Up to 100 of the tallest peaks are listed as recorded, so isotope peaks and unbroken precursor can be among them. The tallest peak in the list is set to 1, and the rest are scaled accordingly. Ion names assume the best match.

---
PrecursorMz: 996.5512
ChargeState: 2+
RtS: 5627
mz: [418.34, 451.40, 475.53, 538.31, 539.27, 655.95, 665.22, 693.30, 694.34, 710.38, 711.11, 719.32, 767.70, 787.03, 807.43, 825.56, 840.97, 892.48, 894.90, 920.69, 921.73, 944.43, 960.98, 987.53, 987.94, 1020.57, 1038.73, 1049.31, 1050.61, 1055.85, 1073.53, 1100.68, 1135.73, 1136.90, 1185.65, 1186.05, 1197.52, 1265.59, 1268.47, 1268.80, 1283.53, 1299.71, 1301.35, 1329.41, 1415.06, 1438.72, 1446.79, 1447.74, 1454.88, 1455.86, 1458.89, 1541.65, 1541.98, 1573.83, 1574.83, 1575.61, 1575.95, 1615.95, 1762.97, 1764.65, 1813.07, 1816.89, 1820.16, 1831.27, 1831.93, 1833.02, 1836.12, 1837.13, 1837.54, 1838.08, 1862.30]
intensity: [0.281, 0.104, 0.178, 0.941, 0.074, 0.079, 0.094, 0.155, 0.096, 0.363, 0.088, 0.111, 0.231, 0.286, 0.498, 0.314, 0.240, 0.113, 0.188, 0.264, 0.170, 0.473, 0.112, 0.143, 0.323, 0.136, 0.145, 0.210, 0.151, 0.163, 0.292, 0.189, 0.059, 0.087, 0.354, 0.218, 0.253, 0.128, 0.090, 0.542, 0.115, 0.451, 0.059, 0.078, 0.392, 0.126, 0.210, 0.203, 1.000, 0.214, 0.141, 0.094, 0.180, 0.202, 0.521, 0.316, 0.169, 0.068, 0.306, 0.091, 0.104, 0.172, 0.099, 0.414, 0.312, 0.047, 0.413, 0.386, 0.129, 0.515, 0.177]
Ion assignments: 1454.88 [b11], 538.31 [y2], 1574.83 [y12], 807.43 [b5], 944.43 [y6], 1299.71 [y9], 710.38 [y4], 1185.65 [y8], 987.94 [parent-H2O^2], 418.34 [b1], 920.69 [b6], 1455.86 [b11 M+1], 1446.79 [y10], 1447.74 [y10 M+1], 921.73 [b6 M+1], 693.30 [b4 or y4-NH3], 451.40 [y1], 539.27 [y2 M+1], 1135.73 [b8]
Sequence: (+304.21)-IGAFNIQSFGDSK(+304.21) - confident, 99%
Theoretical neutral mass: 1991.0973 Da | Share of listed intensity explained: 40% | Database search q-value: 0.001

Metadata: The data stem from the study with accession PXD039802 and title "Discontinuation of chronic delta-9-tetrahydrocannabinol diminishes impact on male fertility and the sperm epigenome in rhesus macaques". Sample organism: Macaca mulatta. Protease used: trypsin. The experiment used Orbitrap Fusion as its mass spectrometer. Low-resolution MS/MS; allow 0.5 m/z on fragment masses.